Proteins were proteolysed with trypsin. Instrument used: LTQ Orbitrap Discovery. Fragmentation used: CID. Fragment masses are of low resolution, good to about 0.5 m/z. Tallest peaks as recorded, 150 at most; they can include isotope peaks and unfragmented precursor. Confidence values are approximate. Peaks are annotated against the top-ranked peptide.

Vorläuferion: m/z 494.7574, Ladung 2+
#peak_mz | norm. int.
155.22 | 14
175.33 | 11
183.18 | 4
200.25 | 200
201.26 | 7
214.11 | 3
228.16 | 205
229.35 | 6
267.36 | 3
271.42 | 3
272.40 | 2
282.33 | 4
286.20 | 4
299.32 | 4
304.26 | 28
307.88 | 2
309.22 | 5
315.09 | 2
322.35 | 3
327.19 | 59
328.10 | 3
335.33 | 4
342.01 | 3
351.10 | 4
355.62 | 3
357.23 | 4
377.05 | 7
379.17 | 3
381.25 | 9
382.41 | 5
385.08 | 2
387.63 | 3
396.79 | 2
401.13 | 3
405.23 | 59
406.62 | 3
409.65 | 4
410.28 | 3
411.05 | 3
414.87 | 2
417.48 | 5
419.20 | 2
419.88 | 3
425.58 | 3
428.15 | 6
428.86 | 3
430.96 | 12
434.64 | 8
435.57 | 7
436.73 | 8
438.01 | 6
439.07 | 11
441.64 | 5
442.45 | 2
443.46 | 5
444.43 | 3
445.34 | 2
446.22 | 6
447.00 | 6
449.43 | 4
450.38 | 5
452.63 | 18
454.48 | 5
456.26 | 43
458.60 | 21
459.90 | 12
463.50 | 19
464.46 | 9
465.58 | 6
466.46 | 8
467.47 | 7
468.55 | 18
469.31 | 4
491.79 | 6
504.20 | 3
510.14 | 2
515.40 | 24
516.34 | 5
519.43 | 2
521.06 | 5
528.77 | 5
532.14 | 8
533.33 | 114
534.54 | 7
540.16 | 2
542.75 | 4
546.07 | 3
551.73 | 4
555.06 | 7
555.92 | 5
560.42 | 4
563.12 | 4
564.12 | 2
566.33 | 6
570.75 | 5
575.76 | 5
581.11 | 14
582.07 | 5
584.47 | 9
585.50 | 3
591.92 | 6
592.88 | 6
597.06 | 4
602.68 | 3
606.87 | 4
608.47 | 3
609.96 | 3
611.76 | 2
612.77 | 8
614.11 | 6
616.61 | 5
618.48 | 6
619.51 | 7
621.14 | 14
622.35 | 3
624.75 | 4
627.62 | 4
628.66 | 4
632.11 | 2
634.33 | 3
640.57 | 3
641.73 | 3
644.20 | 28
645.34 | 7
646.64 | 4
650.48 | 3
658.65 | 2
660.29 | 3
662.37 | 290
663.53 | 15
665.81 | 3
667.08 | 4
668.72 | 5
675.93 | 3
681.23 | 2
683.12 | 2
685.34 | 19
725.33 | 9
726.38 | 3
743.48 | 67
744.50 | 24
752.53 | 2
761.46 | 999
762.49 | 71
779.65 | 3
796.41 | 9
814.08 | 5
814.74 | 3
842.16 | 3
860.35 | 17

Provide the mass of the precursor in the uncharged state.
M = (m/z − 1.00728) × 2 = 987.500 Da.

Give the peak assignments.
m/z 304.26: y2
m/z 405.23: y3
m/z 533.33: y4
m/z 662.37: y5
m/z 761.46: y6
m/z 228.16: b2
m/z 327.19: b3
m/z 456.26: b4
m/z 515.40: y4-H2O
m/z 644.20: y5-H2O
m/z 743.48: y6-H2O
m/z 200.25: a2
m/z 516.34: y4-H2O+i
m/z 645.34: y5-H2O+i
m/z 663.53: y5+i
m/z 744.50: y6-H2O+i
m/z 762.49: y6+i

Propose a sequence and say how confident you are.
(+57.02)-AVVEQTER
Certainty: 85%

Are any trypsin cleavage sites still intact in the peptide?
None present.

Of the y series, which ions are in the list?
y2, y3, y4, y5 and y6.

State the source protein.
Myosin-6 (Myh6, Q02566), residues 1692 to 1699 (shared; other genes: 2).

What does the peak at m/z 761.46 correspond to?
What appears at m/z 761.46 is y6, namely the last 6 residues (VEQTER), charge 1+.